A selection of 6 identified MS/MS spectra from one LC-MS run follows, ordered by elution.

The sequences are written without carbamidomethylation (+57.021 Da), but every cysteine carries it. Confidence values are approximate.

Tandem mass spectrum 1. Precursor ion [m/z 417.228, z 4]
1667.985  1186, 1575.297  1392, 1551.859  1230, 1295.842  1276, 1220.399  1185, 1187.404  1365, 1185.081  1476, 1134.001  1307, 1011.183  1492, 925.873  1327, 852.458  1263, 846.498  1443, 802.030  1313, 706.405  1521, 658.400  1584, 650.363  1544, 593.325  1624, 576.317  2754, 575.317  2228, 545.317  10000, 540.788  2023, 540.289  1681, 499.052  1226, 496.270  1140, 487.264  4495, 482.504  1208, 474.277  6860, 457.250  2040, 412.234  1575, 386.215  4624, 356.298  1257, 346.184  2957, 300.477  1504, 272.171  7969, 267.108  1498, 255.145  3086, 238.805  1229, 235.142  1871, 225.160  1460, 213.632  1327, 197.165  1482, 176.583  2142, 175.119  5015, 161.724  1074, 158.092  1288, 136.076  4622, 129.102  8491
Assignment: IKEHKESLDVTNPR
Certainty: high
PTMs: none | Organism: Mus musculus
Peak annotations:
1667.985  1186 = unassigned, 1575.297  1392 = unassigned, 1551.859  1230 = unassigned, 1295.842  1276 = unassigned, 1220.399  1185 = unassigned, 1187.404  1365 = unassigned, 1185.081  1476 = unassigned, 1134.001  1307 = unassigned, 1011.183  1492 = unassigned, 925.873  1327 = unassigned, 852.458  1263 = b7, 846.498  1443 = unassigned, 802.030  1313 = unassigned, 706.405  1521 = unassigned, 658.400  1584 = unassigned, 650.363  1544 = unassigned, 593.325  1624 = unassigned, 576.317  2754 = unassigned, 575.317  2228 = unassigned, 545.317  10000 = unassigned, 540.788  2023 = b9^2, 540.289  1681 = unassigned, 499.052  1226 = unassigned, 496.270  1140 = unassigned, 487.264  4495 = y4, 482.504  1208 = unassigned, 474.277  6860 = unassigned, 457.250  2040 = unassigned, 412.234  1575 = unassigned, 386.215  4624 = y3, 356.298  1257 = unassigned, 346.184  2957 = unassigned, 300.477  1504 = unassigned, 272.171  7969 = y2, 267.108  1498 = unassigned, 255.145  3086 = y2-NH3, 238.805  1229 = unassigned, 235.142  1871 = unassigned, 225.160  1460 = b2-NH3, 213.632  1327 = unassigned, 197.165  1482 = unassigned, 176.583  2142 = unassigned, 175.119  5015 = y1, 161.724  1074 = unassigned, 158.092  1288 = y1-NH3, 136.076  4622 = unassigned, 129.102  8491 = unassigned

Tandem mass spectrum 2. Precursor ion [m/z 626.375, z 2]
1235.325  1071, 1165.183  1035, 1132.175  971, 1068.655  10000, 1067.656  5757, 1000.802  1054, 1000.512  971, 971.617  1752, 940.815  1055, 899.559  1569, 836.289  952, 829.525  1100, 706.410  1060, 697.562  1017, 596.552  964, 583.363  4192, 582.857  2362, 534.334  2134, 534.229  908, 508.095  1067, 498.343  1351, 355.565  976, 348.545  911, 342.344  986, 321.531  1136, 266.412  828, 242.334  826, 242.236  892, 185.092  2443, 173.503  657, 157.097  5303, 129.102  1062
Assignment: SPPAATTKPLLR
Certainty: high
PTMs: none | Organism: Mus musculus
Peak annotations:
1235.325  1071 = unassigned, 1165.183  1035 = unassigned, 1132.175  971 = unassigned, 1068.655  10000 = unassigned, 1067.656  5757 = y10, 1000.802  1054 = unassigned, 1000.512  971 = unassigned, 971.617  1752 = unassigned, 940.815  1055 = unassigned, 899.559  1569 = y8, 836.289  952 = unassigned, 829.525  1100 = unassigned, 706.410  1060 = unassigned, 697.562  1017 = unassigned, 596.552  964 = unassigned, 583.363  4192 = unassigned, 582.857  2362 = y11^2, 534.334  2134 = y10^2, 534.229  908 = unassigned, 508.095  1067 = unassigned, 498.343  1351 = y4, 355.565  976 = unassigned, 348.545  911 = unassigned, 342.344  986 = unassigned, 321.531  1136 = unassigned, 266.412  828 = unassigned, 242.334  826 = unassigned, 242.236  892 = unassigned, 185.092  2443 = b2, 173.503  657 = unassigned, 157.097  5303 = a2, 129.102  1062 = unassigned

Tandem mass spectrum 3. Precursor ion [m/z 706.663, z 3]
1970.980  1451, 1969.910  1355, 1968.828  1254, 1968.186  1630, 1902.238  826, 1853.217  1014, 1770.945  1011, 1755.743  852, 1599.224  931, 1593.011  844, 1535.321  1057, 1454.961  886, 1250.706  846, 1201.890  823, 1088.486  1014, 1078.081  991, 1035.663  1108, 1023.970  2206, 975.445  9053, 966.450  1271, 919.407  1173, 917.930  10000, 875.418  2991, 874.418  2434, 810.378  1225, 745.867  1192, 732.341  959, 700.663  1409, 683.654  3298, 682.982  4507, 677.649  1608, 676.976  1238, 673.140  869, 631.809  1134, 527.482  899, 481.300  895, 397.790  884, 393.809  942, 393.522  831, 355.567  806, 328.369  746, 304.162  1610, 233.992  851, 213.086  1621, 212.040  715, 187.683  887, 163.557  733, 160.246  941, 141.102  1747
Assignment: APDSGAEVEREKETWEER
Certainty: high
PTMs: none | Organism: Mus musculus
Peak annotations:
1970.980  1451 = unassigned, 1969.910  1355 = unassigned, 1968.828  1254 = unassigned, 1968.186  1630 = unassigned, 1902.238  826 = unassigned, 1853.217  1014 = unassigned, 1770.945  1011 = unassigned, 1755.743  852 = unassigned, 1599.224  931 = unassigned, 1593.011  844 = unassigned, 1535.321  1057 = unassigned, 1454.961  886 = unassigned, 1250.706  846 = unassigned, 1201.890  823 = unassigned, 1088.486  1014 = y8-H2O, 1078.081  991 = unassigned, 1035.663  1108 = unassigned, 1023.970  2206 = y17^2, 975.445  9053 = y16^2, 966.450  1271 = y16-H2O^2, 919.407  1173 = unassigned, 917.930  10000 = y15^2, 875.418  2991 = unassigned, 874.418  2434 = y14^2, 810.378  1225 = y12^2, 745.867  1192 = y11^2, 732.341  959 = unassigned, 700.663  1409 = precursor-H2O^3, 683.654  3298 = unassigned, 682.982  4507 = y17^3, 677.649  1608 = unassigned, 676.976  1238 = unassigned, 673.140  869 = unassigned, 631.809  1134 = y9^2, 527.482  899 = unassigned, 481.300  895 = unassigned, 397.790  884 = unassigned, 393.809  942 = unassigned, 393.522  831 = unassigned, 355.567  806 = unassigned, 328.369  746 = unassigned, 304.162  1610 = y2, 233.992  851 = unassigned, 213.086  1621 = int(PD), 212.040  715 = unassigned, 187.683  887 = unassigned, 163.557  733 = unassigned, 160.246  941 = unassigned, 141.102  1747 = a2

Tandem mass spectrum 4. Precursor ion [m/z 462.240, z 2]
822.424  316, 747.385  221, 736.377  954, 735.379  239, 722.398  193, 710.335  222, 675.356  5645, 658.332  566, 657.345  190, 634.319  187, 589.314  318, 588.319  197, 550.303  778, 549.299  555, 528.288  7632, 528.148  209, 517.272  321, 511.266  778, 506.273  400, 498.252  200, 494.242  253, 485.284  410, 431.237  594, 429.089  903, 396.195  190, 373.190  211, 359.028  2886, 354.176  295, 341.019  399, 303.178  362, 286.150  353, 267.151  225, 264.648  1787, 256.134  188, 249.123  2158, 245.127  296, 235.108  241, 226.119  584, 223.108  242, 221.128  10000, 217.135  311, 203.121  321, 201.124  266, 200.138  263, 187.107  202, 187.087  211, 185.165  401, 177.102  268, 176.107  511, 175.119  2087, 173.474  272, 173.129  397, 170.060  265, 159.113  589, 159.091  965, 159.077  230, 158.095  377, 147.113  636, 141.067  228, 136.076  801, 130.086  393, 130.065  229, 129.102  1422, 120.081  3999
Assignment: TFFPQQR
Certainty: very high
PTMs: none | Organism: Mus musculus
Peak annotations:
822.424  316 = y6, 747.385  221 = unassigned, 736.377  954 = unassigned, 735.379  239 = unassigned, 722.398  193 = unassigned, 710.335  222 = unassigned, 675.356  5645 = y5, 658.332  566 = y5-NH3, 657.345  190 = unassigned, 634.319  187 = unassigned, 589.314  318 = unassigned, 588.319  197 = unassigned, 550.303  778 = unassigned, 549.299  555 = unassigned, 528.288  7632 = y4, 528.148  209 = unassigned, 517.272  321 = unassigned, 511.266  778 = y4-NH3, 506.273  400 = unassigned, 498.252  200 = unassigned, 494.242  253 = unassigned, 485.284  410 = unassigned, 431.237  594 = y3, 429.089  903 = unassigned, 396.195  190 = b3, 373.190  211 = int(FPQ), 359.028  2886 = unassigned, 354.176  295 = int(PQQ), 341.019  399 = unassigned, 303.178  362 = y2, 286.150  353 = y2-NH3, 267.151  225 = unassigned, 264.648  1787 = y4^2, 256.134  188 = y4-NH3^2, 249.123  2158 = b2, 245.127  296 = int(FP), 235.108  241 = unassigned, 226.119  584 = int(PQ), 223.108  242 = unassigned, 221.128  10000 = a2, 217.135  311 = int(FP-CO), 203.121  321 = unassigned, 201.124  266 = unassigned, 200.138  263 = unassigned, 187.107  202 = unassigned, 187.087  211 = unassigned, 185.165  401 = unassigned, 177.102  268 = unassigned, 176.107  511 = unassigned, 175.119  2087 = y1, 173.474  272 = unassigned, 173.129  397 = unassigned, 170.060  265 = unassigned, 159.113  589 = unassigned, 159.091  965 = unassigned, 159.077  230 = unassigned, 158.095  377 = unassigned, 147.113  636 = unassigned, 141.067  228 = unassigned, 136.076  801 = unassigned, 130.086  393 = unassigned, 130.065  229 = unassigned, 129.102  1422 = unassigned, 120.081  3999 = imm(F)

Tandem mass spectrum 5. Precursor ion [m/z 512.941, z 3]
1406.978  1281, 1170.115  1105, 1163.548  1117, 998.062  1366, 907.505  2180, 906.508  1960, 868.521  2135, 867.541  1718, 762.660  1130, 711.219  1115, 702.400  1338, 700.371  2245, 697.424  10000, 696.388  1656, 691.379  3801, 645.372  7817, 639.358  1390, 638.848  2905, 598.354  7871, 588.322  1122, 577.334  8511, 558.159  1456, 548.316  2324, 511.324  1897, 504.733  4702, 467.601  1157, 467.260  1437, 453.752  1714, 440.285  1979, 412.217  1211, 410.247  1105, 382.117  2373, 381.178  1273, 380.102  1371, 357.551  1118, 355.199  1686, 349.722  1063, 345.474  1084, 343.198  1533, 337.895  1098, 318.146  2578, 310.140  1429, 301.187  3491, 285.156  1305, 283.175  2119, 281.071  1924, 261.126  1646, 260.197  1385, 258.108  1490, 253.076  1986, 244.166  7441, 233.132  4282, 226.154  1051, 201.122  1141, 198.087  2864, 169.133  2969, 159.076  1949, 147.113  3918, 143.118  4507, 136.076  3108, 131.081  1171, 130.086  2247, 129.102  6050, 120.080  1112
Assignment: M(+15.99)LGEALSKNPGYIK
Certainty: very high
PTMs: oxidation on M1 | Organism: Mus musculus
Peak annotations:
1406.978  1281 = unassigned, 1170.115  1105 = unassigned, 1163.548  1117 = unassigned, 998.062  1366 = unassigned, 907.505  2180 = y8 iso1, 906.508  1960 = y8, 868.521  2135 = unassigned, 867.541  1718 = unassigned, 762.660  1130 = unassigned, 711.219  1115 = unassigned, 702.400  1338 = unassigned, 700.371  2245 = unassigned, 697.424  10000 = unassigned, 696.388  1656 = unassigned, 691.379  3801 = y6, 645.372  7817 = unassigned, 639.358  1390 = unassigned, 638.848  2905 = y12^2, 598.354  7871 = unassigned, 588.322  1122 = unassigned, 577.334  8511 = y5, 558.159  1456 = unassigned, 548.316  2324 = unassigned, 511.324  1897 = unassigned, 504.733  4702 = unassigned, 467.601  1157 = unassigned, 467.260  1437 = unassigned, 453.752  1714 = y8^2, 440.285  1979 = unassigned, 412.217  1211 = unassigned, 410.247  1105 = y7^2, 382.117  2373 = unassigned, 381.178  1273 = unassigned, 380.102  1371 = unassigned, 357.551  1118 = unassigned, 355.199  1686 = unassigned, 349.722  1063 = unassigned, 345.474  1084 = unassigned, 343.198  1533 = unassigned, 337.895  1098 = unassigned, 318.146  2578 = b3, 310.140  1429 = unassigned, 301.187  3491 = unassigned, 285.156  1305 = unassigned, 283.175  2119 = unassigned, 281.071  1924 = unassigned, 261.126  1646 = b2, 260.197  1385 = y2, 258.108  1490 = int(GEA), 253.076  1986 = unassigned, 244.166  7441 = unassigned, 233.132  4282 = a2, 226.154  1051 = unassigned, 201.122  1141 = unassigned, 198.087  2864 = unassigned, 169.133  2969 = unassigned, 159.076  1949 = unassigned, 147.113  3918 = y1, 143.118  4507 = unassigned, 136.076  3108 = imm(Y), 131.081  1171 = unassigned, 130.086  2247 = y1-NH3, 129.102  6050 = y1-H2O, 120.080  1112 = unassigned
Probable co-eluting peptide: GTGIVSAPVPK (2+, m/z 513.30): 159.076: b2; 244.166: y2; 440.285: y4; 511.324: y5; 598.354: y6; 697.424: y7

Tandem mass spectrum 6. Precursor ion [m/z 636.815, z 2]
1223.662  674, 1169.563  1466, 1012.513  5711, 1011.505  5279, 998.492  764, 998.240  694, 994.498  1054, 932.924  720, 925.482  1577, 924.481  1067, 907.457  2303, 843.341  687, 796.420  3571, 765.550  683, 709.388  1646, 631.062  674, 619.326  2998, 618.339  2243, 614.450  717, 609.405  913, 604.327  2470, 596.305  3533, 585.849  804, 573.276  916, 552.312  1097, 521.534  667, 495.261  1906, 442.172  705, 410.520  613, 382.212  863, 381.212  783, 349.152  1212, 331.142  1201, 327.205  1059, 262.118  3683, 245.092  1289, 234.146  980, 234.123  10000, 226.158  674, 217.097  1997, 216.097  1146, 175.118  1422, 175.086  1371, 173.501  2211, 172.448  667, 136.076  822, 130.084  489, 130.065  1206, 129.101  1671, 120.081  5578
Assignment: NFSQSLTNFSK
Certainty: very high
PTMs: none | Organism: Mus musculus
Peak annotations:
1223.662  674 = unassigned, 1169.563  1466 = unassigned, 1012.513  5711 = y9 iso1, 1011.505  5279 = y9, 998.492  764 = unassigned, 998.240  694 = unassigned, 994.498  1054 = y9-NH3, 932.924  720 = unassigned, 925.482  1577 = unassigned, 924.481  1067 = y8, 907.457  2303 = y8-NH3, 843.341  687 = unassigned, 796.420  3571 = y7, 765.550  683 = unassigned, 709.388  1646 = y6, 631.062  674 = unassigned, 619.326  2998 = unassigned, 618.339  2243 = unassigned, 614.450  717 = unassigned, 609.405  913 = unassigned, 604.327  2470 = unassigned, 596.305  3533 = y5, 585.849  804 = unassigned, 573.276  916 = unassigned, 552.312  1097 = unassigned, 521.534  667 = unassigned, 495.261  1906 = y4, 442.172  705 = unassigned, 410.520  613 = unassigned, 382.212  863 = unassigned, 381.212  783 = y3, 349.152  1212 = b3, 331.142  1201 = b3-H2O, 327.205  1059 = unassigned, 262.118  3683 = b2, 245.092  1289 = b2-NH3, 234.146  980 = y2, 234.123  10000 = a2, 226.158  674 = unassigned, 217.097  1997 = unassigned, 216.097  1146 = int(SQ), 175.118  1422 = unassigned, 175.086  1371 = unassigned, 173.501  2211 = unassigned, 172.448  667 = unassigned, 136.076  822 = unassigned, 130.084  489 = y1-NH3, 130.065  1206 = unassigned, 129.101  1671 = y1-H2O, 120.081  5578 = imm(F)

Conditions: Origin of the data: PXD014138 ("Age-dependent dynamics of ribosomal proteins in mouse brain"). Sample from Mus musculus. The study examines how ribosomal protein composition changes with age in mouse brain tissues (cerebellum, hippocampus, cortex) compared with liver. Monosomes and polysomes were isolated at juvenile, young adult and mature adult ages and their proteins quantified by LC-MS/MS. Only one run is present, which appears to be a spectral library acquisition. Sample details: strain: CD-1 IGS. The enzyme used for digestion was trypsin. The instrument in this experiment was Orbitrap Fusion.